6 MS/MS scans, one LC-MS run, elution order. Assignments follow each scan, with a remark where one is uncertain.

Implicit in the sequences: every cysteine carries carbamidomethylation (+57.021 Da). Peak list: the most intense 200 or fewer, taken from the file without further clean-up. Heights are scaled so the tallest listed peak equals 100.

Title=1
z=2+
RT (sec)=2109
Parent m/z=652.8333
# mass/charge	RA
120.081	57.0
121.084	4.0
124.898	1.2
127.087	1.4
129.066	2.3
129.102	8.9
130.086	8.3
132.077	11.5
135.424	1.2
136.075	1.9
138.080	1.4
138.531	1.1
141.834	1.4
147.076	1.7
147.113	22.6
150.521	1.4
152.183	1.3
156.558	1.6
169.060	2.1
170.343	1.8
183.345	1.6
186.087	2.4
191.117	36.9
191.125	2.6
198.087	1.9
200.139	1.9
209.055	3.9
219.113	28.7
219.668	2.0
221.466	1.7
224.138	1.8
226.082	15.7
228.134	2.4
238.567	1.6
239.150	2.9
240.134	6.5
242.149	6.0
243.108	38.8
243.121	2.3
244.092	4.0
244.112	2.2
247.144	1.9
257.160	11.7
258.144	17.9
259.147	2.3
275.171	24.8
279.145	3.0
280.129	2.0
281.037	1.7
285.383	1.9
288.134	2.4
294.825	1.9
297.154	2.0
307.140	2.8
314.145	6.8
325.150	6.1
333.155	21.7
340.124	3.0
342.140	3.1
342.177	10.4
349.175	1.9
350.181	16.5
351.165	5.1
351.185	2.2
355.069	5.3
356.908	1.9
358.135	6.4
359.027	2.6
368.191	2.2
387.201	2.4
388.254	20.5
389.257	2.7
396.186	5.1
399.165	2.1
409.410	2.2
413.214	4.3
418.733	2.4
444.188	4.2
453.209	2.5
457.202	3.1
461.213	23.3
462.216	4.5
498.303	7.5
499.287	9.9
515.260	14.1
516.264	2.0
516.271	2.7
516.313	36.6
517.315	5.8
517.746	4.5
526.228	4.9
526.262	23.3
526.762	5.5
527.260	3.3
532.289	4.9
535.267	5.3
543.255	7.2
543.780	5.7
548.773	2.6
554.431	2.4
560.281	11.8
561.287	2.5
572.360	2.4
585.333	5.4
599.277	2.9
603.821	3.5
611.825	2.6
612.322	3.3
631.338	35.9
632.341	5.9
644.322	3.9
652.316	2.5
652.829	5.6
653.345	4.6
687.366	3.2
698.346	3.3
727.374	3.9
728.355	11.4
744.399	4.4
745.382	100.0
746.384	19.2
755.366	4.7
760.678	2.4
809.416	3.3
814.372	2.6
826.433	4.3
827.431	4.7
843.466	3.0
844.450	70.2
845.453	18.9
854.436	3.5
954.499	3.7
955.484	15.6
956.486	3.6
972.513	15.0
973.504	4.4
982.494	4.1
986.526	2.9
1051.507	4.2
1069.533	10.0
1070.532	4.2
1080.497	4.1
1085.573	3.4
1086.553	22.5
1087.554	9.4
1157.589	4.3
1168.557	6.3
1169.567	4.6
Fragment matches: 120.081 = F immonium, 121.084 = F immonium isotope, 129.102 = y1-H2O, 130.086 = y1-NH3, 147.113 = y1, 186.087 = AN internal, 191.117 = a2, 200.139 = QV-CO internal, 219.113 = b2, 228.134 = QV internal, 242.149 = QI internal, 243.108 = NQ internal, 244.092 = N(deam)Q internal, 244.112 = NQ internal isotope, 257.160 = y2-H2O, 258.144 = y2-NH3, 259.147 = y2-NH3 isotope, 275.171 = y2, 314.145 = ANQ internal, 333.155 = b3, 342.177 = NQV internal, 358.135 = NN(deam)Q internal, 388.254 = y3, 389.257 = y3 isotope, 413.214 = ANQV internal, 444.188 = b4-NH3, 457.202 = QVNN(deam) internal, 461.213 = b4, 462.216 = b4 isotope, 498.303 = y4-H2O, 499.287 = y4-NH3, 516.313 = y4, 517.315 = y4 isotope, 532.289 = a5, 535.267 = y9-NH3++, 543.255 = b5-NH3, 543.780 = y9++, 560.281 = b5, 561.287 = b5 isotope, 631.338 = y5, 632.341 = y5 isotope, 644.322 = precursor-NH3++, 652.829 = precursor++, 728.355 = y6-NH3, 745.382 = y6, 746.384 = y6 isotope, 827.431 = y7-NH3, 844.450 = y7, 845.453 = y7 isotope, 955.484 = y8-NH3, 956.486 = y8-NH3 isotope, 972.513 = y8, 1069.533 = y9-NH3, 1070.532 = y9-NH3 isotope, 1086.553 = y9, 1087.554 = y9 isotope, 1157.589 = y10
Ranking:
1) FANQVNN(deam)QIQK	near certain

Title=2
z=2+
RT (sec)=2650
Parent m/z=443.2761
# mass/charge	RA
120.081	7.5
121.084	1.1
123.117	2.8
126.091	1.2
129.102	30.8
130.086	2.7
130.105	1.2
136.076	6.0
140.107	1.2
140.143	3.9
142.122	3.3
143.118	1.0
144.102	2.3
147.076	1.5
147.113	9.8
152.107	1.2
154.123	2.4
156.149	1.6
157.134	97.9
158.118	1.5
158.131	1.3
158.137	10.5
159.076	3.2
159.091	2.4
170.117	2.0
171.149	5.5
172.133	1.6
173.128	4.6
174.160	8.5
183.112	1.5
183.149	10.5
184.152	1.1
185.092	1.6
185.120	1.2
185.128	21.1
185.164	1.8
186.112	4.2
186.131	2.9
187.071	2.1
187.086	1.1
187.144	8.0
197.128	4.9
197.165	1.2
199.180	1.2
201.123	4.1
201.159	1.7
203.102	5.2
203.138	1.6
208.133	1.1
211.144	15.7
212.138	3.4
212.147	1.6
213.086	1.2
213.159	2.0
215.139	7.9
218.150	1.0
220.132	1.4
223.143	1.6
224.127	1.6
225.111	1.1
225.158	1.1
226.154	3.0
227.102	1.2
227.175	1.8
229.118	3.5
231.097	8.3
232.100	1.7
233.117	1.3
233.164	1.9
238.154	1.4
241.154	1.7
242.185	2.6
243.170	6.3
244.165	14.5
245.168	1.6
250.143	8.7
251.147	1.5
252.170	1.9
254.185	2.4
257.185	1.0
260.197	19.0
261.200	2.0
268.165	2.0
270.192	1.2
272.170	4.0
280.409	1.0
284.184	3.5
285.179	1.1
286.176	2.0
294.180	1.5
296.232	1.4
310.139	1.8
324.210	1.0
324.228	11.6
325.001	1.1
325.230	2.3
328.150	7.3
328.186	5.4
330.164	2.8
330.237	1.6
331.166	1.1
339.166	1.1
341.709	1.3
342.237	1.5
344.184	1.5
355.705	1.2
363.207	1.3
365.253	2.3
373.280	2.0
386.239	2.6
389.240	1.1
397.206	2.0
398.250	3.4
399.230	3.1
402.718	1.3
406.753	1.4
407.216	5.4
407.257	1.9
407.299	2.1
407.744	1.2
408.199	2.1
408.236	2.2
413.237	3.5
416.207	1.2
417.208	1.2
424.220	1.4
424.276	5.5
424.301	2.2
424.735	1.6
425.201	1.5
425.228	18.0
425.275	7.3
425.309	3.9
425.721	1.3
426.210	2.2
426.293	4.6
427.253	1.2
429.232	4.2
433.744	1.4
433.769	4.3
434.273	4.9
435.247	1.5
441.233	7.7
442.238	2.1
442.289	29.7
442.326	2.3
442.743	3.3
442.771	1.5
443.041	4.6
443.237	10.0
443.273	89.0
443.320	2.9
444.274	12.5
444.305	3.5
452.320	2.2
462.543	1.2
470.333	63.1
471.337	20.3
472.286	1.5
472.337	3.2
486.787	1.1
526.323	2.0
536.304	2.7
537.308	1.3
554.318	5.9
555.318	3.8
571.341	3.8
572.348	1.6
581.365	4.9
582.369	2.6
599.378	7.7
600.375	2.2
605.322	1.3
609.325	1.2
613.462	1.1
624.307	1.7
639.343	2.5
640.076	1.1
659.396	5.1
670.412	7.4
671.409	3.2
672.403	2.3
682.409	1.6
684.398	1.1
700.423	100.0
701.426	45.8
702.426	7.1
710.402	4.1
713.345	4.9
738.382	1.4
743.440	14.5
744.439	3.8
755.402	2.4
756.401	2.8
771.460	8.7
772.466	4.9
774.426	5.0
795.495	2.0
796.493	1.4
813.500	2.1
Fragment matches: 129.102 = y1-H2O, 130.086 = y1-NH3, 130.105 = y1-H2O isotope, 147.113 = y1, 157.134 = a2, 158.137 = a2 isotope, 183.149 = PI-CO internal, 184.152 = PI-CO internal isotope, 185.128 = b2, 186.131 = b2 isotope, 187.144 = IT-CO internal, 197.128 = IT-H2O internal, 199.180 = IL-CO internal, 203.102 = TE-CO internal, 211.144 = PI internal, 212.147 = PI internal isotope, 213.086 = TE-H2O internal, 215.139 = IT internal, 227.102 = EP internal, 227.175 = IL internal, 231.097 = TE internal, 232.100 = TE internal isotope, 242.185 = y2-H2O, 243.170 = y2-NH3, 260.197 = y2, 261.200 = y2 isotope, 268.165 = b3-H2O, 286.176 = b3, 310.139 = TEP-H2O internal, 324.228 = PIL internal, 325.230 = PIL internal isotope, 328.150 = TEP internal, 341.709 = y6-H2O++, 344.184 = ITE internal, 373.280 = y3, 397.206 = b4-H2O, 398.250 = y7-H2O++, 407.257 = y7++, 433.769 = precursor-H2O++, 434.273 = precursor-H2O++ isotope, 441.233 = ITEP internal, 442.238 = ITEP internal isotope, 452.320 = y4-H2O, 470.333 = y4, 471.337 = y4 isotope, 472.337 = y4 2nd isotope, 581.365 = y5-H2O, 582.369 = y5-H2O isotope, 599.378 = y5, 682.409 = y6-H2O, 700.423 = y6, 701.426 = y6 isotope, 702.426 = y6 2nd isotope, 795.495 = y7-H2O, 796.493 = y7-H2O isotope, 813.500 = y7
Ranking:
1) AITEPILK selected as M+1	near certain

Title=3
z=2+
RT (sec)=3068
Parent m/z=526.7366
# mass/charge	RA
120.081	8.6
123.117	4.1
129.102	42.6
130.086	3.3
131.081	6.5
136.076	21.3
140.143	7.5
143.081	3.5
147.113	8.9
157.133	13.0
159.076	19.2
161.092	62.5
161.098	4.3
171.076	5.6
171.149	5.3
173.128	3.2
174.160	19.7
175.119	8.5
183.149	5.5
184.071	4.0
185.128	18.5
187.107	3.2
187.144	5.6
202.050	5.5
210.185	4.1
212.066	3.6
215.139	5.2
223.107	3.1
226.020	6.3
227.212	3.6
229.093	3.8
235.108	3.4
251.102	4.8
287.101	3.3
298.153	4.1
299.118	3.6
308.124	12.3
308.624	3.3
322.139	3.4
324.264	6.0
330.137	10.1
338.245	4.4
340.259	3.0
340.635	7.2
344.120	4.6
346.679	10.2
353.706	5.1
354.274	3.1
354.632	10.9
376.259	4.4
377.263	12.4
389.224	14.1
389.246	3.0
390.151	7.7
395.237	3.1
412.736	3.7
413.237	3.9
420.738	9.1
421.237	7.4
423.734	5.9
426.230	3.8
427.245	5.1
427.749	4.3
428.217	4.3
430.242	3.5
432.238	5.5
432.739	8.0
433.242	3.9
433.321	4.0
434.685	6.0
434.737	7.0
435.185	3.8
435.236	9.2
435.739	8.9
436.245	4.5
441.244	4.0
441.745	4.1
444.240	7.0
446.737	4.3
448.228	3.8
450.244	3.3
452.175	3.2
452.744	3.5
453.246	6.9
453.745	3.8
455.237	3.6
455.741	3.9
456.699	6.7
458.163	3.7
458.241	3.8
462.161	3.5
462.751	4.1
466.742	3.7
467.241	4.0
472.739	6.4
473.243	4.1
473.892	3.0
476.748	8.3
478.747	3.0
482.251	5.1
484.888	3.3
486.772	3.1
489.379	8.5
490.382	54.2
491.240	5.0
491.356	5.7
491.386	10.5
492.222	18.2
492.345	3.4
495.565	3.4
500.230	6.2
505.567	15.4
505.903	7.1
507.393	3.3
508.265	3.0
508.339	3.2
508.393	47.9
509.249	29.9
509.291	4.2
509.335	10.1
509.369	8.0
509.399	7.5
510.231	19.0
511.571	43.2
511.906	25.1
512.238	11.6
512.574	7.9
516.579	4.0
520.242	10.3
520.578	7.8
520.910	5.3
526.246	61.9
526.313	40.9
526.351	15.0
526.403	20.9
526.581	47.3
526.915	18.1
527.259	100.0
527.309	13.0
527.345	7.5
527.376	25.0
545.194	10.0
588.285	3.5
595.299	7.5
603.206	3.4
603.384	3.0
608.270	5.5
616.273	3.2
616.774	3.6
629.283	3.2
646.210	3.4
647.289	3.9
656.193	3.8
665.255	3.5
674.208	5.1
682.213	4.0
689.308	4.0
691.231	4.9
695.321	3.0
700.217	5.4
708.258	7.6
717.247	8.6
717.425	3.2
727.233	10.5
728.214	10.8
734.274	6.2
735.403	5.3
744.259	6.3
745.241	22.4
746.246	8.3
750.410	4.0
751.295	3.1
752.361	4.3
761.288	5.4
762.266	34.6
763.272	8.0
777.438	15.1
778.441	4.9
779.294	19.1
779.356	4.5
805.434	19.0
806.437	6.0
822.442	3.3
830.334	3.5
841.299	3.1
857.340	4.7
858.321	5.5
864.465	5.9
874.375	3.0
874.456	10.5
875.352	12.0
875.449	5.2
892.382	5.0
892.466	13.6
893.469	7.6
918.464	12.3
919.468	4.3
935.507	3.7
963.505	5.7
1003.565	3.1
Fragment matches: 136.076 = Y immonium, 143.081 = y2-H2O, 161.092 = y2, 212.066 = b2-H2O, 344.120 = b3, 458.163 = b4, 545.194 = b5, 691.231 = b6-NH3, 708.258 = b6, 751.295 = a7, 761.288 = b7-H2O, 762.266 = b7-NH3, 763.272 = b7-NH3 isotope, 779.294 = b7, 874.375 = b8-H2O, 875.352 = b8-NH3, 892.382 = b8
Ranking:
1) NN(deam)NNSYALAA	likely
2) NNN(deam)NSYALAA	long shot
3) N(deam)NNNSYALAA	long shot
Too few site-determining ions to place the modification firmly.

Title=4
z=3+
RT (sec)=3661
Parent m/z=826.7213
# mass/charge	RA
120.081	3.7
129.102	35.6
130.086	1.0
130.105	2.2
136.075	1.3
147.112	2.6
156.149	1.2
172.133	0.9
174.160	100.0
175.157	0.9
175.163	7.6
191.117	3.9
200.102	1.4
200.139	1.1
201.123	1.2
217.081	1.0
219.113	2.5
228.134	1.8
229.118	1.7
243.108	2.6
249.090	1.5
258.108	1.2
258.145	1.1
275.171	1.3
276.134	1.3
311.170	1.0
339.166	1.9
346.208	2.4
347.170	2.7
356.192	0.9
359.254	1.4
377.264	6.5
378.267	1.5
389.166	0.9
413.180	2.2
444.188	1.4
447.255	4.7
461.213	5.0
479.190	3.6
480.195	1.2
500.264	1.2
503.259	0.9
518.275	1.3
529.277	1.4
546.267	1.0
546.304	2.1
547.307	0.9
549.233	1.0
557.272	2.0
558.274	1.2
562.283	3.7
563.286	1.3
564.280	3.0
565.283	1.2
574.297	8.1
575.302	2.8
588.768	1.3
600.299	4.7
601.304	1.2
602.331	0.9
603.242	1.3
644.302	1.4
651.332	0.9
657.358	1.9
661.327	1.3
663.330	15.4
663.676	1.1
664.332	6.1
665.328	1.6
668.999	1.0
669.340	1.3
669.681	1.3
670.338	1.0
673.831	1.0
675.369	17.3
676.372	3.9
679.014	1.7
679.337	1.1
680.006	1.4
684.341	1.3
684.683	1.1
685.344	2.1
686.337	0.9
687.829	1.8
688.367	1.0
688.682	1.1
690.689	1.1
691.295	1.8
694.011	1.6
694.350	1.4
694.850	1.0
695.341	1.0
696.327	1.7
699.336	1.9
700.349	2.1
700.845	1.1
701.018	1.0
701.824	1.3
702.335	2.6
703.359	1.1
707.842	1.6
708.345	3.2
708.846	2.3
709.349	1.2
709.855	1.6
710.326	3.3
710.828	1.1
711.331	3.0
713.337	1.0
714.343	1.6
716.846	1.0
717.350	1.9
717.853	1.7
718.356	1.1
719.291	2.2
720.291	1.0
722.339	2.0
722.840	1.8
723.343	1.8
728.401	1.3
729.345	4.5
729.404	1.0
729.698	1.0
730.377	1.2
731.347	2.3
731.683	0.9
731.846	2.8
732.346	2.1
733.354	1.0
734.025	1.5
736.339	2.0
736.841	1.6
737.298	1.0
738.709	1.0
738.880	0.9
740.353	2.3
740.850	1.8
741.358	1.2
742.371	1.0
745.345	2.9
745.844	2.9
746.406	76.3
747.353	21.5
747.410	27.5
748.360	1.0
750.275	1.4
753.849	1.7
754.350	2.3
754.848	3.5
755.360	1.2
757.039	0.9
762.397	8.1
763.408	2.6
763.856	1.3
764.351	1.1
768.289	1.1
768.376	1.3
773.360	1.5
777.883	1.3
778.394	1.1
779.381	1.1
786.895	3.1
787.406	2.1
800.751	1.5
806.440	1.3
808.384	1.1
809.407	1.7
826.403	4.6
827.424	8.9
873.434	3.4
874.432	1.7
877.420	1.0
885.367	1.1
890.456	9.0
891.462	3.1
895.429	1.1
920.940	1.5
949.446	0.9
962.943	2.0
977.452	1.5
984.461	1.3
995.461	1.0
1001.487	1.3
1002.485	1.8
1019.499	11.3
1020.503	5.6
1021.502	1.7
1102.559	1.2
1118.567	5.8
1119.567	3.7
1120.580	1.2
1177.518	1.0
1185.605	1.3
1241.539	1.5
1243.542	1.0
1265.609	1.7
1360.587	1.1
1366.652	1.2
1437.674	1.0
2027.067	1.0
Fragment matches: 120.081 = F immonium, 129.102 = y1-H2O, 130.086 = y1-NH3, 130.105 = y1-H2O isotope, 147.112 = y1, 191.117 = a2, 219.113 = b2, 258.145 = y2-NH3, 275.171 = y2, 346.208 = y3, 347.170 = b3, 356.192 = QNI internal, 389.166 = TDTA internal, 444.188 = b4-NH3, 447.255 = y4, 461.213 = b4, 503.259 = FQNI internal, 546.304 = a5, 547.307 = a5 isotope, 557.272 = b5-NH3, 558.274 = b5-NH3 isotope, 562.283 = y5, 563.286 = y5 isotope, 574.297 = b5, 575.302 = b5 isotope, 644.302 = b6-NH3, 661.327 = b6, 663.330 = y6, 664.332 = y6 isotope, 762.397 = y7, 763.408 = y7 isotope, 873.434 = y8-NH3, 874.432 = y8-NH3 isotope, 877.420 = b8-H2O, 890.456 = y8, 891.462 = y8 isotope, 895.429 = b8, 1001.487 = y9-H2O, 1002.485 = y9-H2O isotope, 1019.499 = y9, 1020.503 = y9 isotope, 1021.502 = y9 2nd isotope, 1118.567 = y10, 1119.567 = y10 isotope, 1120.580 = y10 2nd isotope, 1265.609 = y11, 1366.652 = y12
Ranking:
1) AFQNISSFDTTM(ox)VEQVTDTAQK selected as M+1	near certain

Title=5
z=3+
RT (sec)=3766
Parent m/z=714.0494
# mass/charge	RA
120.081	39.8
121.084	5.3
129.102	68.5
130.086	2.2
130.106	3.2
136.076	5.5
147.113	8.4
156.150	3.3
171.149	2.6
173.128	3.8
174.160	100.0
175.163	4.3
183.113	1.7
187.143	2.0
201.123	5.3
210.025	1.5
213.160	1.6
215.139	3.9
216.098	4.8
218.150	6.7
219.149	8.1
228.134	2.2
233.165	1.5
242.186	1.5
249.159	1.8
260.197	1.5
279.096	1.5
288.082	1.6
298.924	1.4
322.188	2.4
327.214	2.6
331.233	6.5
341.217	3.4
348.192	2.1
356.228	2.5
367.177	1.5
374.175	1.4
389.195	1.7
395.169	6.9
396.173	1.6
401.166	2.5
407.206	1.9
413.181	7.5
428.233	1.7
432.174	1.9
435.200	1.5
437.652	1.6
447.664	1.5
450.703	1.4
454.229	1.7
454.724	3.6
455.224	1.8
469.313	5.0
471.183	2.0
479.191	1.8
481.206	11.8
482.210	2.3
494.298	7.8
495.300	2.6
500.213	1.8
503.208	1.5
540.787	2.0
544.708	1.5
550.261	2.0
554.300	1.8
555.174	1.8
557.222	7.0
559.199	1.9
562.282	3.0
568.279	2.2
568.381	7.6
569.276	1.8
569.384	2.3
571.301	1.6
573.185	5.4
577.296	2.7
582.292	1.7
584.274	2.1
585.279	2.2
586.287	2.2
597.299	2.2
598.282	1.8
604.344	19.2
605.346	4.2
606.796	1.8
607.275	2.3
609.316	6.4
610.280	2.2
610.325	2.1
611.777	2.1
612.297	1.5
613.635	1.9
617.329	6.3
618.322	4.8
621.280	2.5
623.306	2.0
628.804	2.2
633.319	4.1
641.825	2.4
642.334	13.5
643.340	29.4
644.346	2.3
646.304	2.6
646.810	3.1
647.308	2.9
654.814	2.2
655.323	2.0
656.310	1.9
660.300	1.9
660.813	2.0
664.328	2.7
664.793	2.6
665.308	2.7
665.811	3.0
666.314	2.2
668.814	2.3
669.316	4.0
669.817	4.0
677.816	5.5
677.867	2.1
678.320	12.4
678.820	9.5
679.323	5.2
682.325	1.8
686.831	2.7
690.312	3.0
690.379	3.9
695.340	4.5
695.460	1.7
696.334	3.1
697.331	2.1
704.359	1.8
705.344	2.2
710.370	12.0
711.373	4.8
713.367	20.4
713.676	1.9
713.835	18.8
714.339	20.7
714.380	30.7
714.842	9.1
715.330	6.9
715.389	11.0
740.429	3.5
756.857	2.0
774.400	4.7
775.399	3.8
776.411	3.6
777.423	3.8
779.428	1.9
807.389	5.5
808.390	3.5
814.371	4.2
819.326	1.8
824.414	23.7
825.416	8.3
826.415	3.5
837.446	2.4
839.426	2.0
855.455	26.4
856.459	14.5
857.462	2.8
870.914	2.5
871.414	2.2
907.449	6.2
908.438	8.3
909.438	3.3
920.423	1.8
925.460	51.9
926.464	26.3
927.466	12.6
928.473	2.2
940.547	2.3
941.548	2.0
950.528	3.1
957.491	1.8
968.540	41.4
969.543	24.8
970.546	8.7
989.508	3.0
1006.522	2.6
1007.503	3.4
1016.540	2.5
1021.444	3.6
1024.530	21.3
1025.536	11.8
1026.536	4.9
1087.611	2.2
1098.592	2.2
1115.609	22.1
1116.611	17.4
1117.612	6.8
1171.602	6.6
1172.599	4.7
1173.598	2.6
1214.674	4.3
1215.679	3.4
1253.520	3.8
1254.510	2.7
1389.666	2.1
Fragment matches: 120.081 = F immonium, 121.084 = F immonium isotope, 129.102 = y1-H2O, 130.086 = y1-NH3, 130.106 = y1-H2O isotope, 136.076 = Y immonium, 147.113 = y1, 201.123 = y2-NH3, 213.160 = IV internal, 216.098 = TN internal, 218.150 = y2, 228.134 = VQ internal, 279.096 = DY internal, 288.082 = GDD internal, 331.233 = y3, 341.217 = VQI internal, 348.192 = FVT internal, 356.228 = b3, 401.166 = GDDL internal, 428.233 = b8++, 432.174 = TNTD internal, 454.229 = y8-H2O++, 454.724 = y8-NH3++, 455.224 = y8-NH3++ isotope, 469.313 = b4, 494.298 = y4, 495.300 = y4 isotope, 568.381 = b5, 569.384 = b5 isotope, 577.296 = y10-H2O++, 710.370 = y6, 711.373 = y6 isotope, 740.429 = b7, 807.389 = y7-NH3, 808.390 = y7-NH3 isotope, 824.414 = y7, 825.416 = y7 isotope, 826.415 = y7 2nd isotope, 837.446 = b8-H2O, 855.455 = b8, 856.459 = b8 isotope, 857.462 = b8 2nd isotope, 907.449 = y8-H2O, 908.438 = y8-NH3, 909.438 = y8-NH3 isotope, 925.460 = y8, 926.464 = y8 isotope, 927.466 = y8 2nd isotope, 928.473 = y8 3rd isotope, 940.547 = a9, 941.548 = a9 isotope, 950.528 = b9-H2O, 968.540 = b9, 969.543 = b9 isotope, 970.546 = b9 2nd isotope, 1006.522 = y9-H2O, 1007.503 = y9-NH3, 1024.530 = y9, 1025.536 = y9 isotope, 1026.536 = y9 2nd isotope, 1087.611 = a10, 1098.592 = b10-NH3, 1115.609 = b10, 1116.611 = b10 isotope, 1117.612 = b10 2nd isotope, 1171.602 = y10, 1172.599 = y10 isotope, 1173.598 = y10 2nd isotope, 1214.674 = b11, 1215.679 = b11 isotope
Ranking:
1) KVQIVGDDLFVTNTDYLAK selected as M+1	near certain

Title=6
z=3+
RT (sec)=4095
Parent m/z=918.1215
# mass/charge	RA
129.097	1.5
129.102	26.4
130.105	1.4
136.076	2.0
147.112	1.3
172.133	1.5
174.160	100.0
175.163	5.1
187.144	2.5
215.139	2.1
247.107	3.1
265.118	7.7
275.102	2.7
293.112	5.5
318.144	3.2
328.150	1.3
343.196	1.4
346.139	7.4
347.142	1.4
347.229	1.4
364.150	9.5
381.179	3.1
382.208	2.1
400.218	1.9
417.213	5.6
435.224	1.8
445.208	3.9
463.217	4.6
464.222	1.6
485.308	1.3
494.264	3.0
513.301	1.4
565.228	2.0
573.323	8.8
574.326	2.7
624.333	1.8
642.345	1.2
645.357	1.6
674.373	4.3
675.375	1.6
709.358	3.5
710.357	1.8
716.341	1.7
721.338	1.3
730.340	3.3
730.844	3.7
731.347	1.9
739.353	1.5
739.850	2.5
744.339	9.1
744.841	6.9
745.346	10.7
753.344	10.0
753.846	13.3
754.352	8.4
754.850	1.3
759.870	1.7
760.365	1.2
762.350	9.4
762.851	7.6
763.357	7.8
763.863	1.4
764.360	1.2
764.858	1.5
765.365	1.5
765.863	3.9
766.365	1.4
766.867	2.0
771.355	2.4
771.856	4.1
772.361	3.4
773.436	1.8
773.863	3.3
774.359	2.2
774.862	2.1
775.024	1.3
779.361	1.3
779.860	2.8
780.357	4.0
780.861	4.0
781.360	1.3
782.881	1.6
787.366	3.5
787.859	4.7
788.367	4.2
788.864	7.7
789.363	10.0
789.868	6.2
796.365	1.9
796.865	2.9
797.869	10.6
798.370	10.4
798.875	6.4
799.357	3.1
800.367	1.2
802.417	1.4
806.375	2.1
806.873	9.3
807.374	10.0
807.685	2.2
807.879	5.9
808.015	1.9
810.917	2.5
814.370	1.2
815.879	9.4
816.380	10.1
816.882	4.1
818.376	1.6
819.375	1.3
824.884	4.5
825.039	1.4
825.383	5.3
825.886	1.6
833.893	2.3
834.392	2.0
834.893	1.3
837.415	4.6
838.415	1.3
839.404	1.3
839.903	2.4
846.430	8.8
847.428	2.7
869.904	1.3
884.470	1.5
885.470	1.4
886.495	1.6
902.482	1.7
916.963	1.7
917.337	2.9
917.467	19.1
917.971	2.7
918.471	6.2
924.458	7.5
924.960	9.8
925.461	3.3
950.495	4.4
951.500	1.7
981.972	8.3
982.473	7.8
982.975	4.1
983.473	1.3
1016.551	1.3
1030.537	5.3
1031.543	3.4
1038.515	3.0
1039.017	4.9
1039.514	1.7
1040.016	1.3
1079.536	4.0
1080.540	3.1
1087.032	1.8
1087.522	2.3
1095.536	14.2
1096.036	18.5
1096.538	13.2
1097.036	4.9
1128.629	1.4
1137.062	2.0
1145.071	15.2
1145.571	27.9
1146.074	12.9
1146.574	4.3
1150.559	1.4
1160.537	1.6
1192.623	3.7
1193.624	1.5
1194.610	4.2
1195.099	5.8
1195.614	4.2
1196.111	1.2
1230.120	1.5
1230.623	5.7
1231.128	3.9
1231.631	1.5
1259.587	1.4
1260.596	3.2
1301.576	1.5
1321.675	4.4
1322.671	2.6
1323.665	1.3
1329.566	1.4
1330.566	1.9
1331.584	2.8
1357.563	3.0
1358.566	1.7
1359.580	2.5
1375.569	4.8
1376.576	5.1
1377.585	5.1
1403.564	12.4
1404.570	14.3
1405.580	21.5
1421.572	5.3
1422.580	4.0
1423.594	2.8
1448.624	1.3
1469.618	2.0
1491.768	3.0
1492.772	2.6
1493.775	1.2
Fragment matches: 129.102 = y1-H2O, 130.105 = y1-H2O isotope, 136.076 = Y immonium, 147.112 = y1, 265.118 = a2, 275.102 = b2-H2O, 293.112 = b2, 328.150 = TPE internal, 346.139 = b3-H2O, 347.142 = b3-H2O isotope, 347.229 = y3, 364.150 = b3, 435.224 = a4, 445.208 = b4-H2O, 463.217 = b4, 464.222 = b4 isotope, 573.323 = y5, 574.326 = y5 isotope, 674.373 = y6, 675.375 = y6 isotope, 773.436 = y7, 839.404 = y15++, 839.903 = y15++ isotope, 884.470 = y8-H2O, 885.470 = y8-H2O isotope, 902.482 = y8, 924.458 = y17++, 924.960 = y17++ isotope, 925.461 = y17++ 2nd isotope, 981.972 = y18++, 982.473 = y18++ isotope, 982.975 = y18++ 2nd isotope, 983.473 = y18++ 3rd isotope, 1030.537 = y10, 1031.543 = y10 isotope, 1038.515 = y19++, 1039.017 = y19++ isotope, 1039.514 = y19++ 2nd isotope, 1040.016 = y19++ 3rd isotope, 1087.032 = y20-NH3++, 1095.536 = y20++, 1096.036 = y20++ isotope, 1096.538 = y20++ 2nd isotope, 1097.036 = y20++ 3rd isotope, 1145.071 = y21++, 1145.571 = y11, 1146.574 = y11 isotope, 1194.610 = y22++, 1230.120 = y23++, 1230.623 = y23++ isotope, 1231.128 = y23++ 2nd isotope, 1231.631 = y23++ 3rd isotope, 1260.596 = y12, 1491.768 = b13, 1492.772 = b13 isotope, 1493.775 = b13 2nd isotope
Ranking:
1) EYAVVNLDGLNRFDDGAEVTPESLK selected as M+1	near certain

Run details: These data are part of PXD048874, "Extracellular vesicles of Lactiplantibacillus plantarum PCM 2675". EVs from cells on MRS agar by differential centrifugation; 20 µg protein in SDS Tris buffer, sonicated, TCA precipitated, Trypsin/Lys-C digested; nanoLC (UltiMate 3000) with Q Exactive HF, data-dependent MS/MS. Conditions of this sample: organism: Lactiplantibacillus plantarum; strain: PCM 2675; material: extracellular vesicles; medium: MRS agar. Proteolytic enzyme: trypsin. The mass spectrometer used for acquisition was Q Exactive HF.